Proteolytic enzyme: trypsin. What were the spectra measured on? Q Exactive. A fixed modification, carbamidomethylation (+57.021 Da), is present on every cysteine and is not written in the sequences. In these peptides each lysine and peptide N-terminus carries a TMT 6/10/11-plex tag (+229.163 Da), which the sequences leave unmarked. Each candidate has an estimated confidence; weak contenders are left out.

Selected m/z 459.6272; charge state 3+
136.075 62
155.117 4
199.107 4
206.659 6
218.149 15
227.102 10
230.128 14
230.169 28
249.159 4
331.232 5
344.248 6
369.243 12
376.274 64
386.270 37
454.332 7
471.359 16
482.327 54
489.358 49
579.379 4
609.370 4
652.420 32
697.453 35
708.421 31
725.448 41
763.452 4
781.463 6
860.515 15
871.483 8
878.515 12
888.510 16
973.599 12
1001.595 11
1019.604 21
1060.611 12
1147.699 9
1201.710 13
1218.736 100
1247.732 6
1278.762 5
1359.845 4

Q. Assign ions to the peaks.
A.
ion	m/z
y1	376.274
y2	489.358
y3	652.420
y4	781.463
y5	878.515
b1	386.270
b4	725.448
b5	888.510
b6	1001.595
y4-H2O	763.452
b2-NH3	482.327
b3-NH3	579.379
b4-NH3	708.421
b5-NH3	871.483
a2	471.359
a4	697.453
a5	860.515
a6	973.599
int(PE-CO)	199.107
int(PE)	227.102
immonium Y	136.075
cleaved tag	230.169

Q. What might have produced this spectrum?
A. RLPEYLK
Posterior probability: 0.99

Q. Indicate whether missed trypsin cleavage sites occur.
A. 1 left uncut: after R1.

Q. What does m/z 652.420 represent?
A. m/z 652.420 is identified as y3, representing the last 3 residues (YLK), charge 1+.

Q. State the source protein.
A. Uncharacterized protein (NEMVEDRAFT_v1g240988, A7RVK1), residues 264 to 270.